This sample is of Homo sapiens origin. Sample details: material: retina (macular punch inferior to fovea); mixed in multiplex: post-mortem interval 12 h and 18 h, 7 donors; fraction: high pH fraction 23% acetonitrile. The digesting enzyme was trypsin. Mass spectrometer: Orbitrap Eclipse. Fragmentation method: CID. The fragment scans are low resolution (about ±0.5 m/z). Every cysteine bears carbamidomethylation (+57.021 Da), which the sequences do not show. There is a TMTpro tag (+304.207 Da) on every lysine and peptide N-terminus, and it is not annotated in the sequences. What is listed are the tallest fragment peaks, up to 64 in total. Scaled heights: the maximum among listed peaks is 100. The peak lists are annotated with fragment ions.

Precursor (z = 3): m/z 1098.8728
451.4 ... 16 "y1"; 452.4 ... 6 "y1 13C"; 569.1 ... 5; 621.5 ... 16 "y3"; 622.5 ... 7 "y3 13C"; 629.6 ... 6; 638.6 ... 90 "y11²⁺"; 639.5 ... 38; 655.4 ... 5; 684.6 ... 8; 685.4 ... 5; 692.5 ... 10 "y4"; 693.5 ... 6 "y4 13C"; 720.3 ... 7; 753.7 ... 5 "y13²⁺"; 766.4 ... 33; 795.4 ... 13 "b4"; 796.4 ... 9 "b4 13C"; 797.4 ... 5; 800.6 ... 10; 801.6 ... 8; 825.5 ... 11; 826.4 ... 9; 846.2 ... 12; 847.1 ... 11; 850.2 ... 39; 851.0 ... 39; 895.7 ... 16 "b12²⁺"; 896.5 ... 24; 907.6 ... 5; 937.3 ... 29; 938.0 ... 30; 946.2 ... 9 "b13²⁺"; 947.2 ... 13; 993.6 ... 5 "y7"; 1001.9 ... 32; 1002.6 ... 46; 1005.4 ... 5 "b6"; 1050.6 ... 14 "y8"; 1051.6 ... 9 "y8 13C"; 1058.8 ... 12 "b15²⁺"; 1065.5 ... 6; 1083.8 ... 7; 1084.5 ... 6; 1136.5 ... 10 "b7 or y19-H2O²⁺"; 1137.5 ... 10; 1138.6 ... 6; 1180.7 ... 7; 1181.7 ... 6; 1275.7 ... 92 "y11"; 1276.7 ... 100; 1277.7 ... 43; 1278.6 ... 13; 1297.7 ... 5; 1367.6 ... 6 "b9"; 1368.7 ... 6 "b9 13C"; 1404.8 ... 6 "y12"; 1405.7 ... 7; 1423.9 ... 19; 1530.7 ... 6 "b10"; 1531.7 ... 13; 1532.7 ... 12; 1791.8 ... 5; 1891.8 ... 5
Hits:
* MTEEPLMCAYCVTEPGAGSDVAGIK (prob. 0.99)
Elemental formula: C128[13C]14H230N30[15N]4O46S4 | Error: +0.9 ppm | Cleavages seen: 13 of 24 | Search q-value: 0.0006 | Species: Homo sapiens | Neutral mass: 3293.597 Da | Stretches of unproven order: M1-E4, P5-L6, M7-A9, C11-V12, G16-A17, S19-V21, G23-I24